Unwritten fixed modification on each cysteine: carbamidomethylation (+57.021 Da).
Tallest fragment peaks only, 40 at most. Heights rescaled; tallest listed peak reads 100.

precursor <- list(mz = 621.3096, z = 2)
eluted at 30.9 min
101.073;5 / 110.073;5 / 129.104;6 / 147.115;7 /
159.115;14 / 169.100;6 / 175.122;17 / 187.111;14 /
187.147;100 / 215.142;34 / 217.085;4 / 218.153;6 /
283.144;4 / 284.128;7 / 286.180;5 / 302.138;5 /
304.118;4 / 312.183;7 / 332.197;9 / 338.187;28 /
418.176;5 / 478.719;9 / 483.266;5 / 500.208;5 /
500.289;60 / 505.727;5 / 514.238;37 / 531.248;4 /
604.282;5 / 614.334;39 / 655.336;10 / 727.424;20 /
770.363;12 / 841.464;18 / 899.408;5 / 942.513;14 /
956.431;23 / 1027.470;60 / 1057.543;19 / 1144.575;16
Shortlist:
1) TIAGEDNTQHR (confident)
PTMs: none
Formula: C49H80N18O20
Calculated monoisotopic mass: 1240.5796 Da
Error: +20.1 ppm
Share of listed intensity explained: 50%
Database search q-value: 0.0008
Order not shown by the fragments: T1-I2, N7-Q9
Assignments:
187.147	a(2)
1027.470	y(9)
514.238	y(9)^2
215.142	b(2)
956.431	y(8)
175.122	y(1)
770.363	y(6)
655.336	y(5)
478.719	y(8)^2
312.183	y(2)
899.408	y(7)
505.727	y(9)-17^2
286.180	b(3)
110.073	imm H
101.073	imm Q

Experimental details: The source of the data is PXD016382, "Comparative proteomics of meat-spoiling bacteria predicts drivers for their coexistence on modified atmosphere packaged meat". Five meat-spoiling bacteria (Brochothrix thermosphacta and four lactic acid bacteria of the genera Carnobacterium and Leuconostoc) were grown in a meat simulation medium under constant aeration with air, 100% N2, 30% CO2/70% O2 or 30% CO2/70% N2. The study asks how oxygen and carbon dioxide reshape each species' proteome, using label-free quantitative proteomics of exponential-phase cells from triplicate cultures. Peptides were generated by digestion with trypsin. MS/MS on Q Exactive HF-X, fragmentation by HCD.